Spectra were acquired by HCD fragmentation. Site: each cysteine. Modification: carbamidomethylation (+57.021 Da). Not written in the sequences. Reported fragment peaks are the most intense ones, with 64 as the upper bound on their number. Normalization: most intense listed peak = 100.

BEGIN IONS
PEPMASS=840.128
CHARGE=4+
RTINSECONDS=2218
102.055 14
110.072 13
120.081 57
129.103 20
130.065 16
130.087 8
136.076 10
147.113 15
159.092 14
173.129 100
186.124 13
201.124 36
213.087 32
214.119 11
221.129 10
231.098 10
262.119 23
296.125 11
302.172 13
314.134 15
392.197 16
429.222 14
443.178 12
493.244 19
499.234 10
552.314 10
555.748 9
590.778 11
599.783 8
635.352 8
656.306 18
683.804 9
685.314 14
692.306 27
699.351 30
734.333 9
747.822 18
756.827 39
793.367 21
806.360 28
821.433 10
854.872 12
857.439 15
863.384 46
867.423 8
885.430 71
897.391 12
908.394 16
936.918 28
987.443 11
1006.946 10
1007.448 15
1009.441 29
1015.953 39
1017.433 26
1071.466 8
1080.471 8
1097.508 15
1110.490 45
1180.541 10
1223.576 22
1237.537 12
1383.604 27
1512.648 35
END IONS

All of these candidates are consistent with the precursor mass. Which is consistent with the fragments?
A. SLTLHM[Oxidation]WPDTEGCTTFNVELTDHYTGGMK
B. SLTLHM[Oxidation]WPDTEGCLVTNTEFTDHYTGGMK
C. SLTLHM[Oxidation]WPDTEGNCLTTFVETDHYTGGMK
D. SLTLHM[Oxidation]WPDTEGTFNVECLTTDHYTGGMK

Candidate D.

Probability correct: 99%
Explained peaks:
| m/z | ion |
|---|---|
| 147.113 | y1 |
| 392.197 | y4 |
| 493.244 | y5 |
| 656.306 | y6 |
| 793.367 | y7 |
| 908.394 | y8 |
| 1009.441 | y9 |
| 1110.490 | y10 |
| 555.748 | y10++ |
| 1223.576 | y11 |
| 1383.604 | y12 |
| 692.306 | y12++ |
| 1512.648 | y13 |
| 756.827 | y13++ |
| 806.360 | y14++ |
| 863.384 | y15++ |
| 936.918 | y16++ |
| 987.443 | y17++ |
| 1015.953 | y18++ |
| 1080.471 | y19++ |
| 201.124 | b2 |
| 302.172 | b3 |
| 552.314 | b5 |
| 699.351 | b6 |
| 885.430 | b7 |
| 1097.508 | b9 |
| 599.783 | b10++ |
| 129.103 | y1-H2O |
| 130.087 | y1-NH3 |
| 747.822 | y13-H2O++ |
| 854.872 | y15-NH3++ |
| 1006.946 | y18-H2O++ |
| 1007.448 | y18-NH3++ |
| 1071.466 | y19-H2O++ |
| 635.352 | b6-CH4SO |
| 821.433 | b7-CH4SO |
| 867.423 | b7-H2O |
| 1180.541 | b10-H2O |
| 590.778 | b10-H2O++ |
| 683.804 | b12-H2O++ |
| 734.333 | b13-H2O++ |
| 173.129 | a2 |
| 857.439 | a7 |
| 186.124 | internal NV-CO |
| 213.087 | internal PD |
| 214.119 | internal NV |
| 231.098 | internal TE |
| 262.119 | internal FN |
| 296.125 | internal PDT-H2O |
| 314.134 | internal PDT |
| 443.178 | internal PDTE |
| 499.234 | internal TLHM[Oxidation] |
| 102.055 | immonium E |
| 110.072 | immonium H |
| 120.081 | immonium F |
| 136.076 | immonium Y |
| 159.092 | immonium W |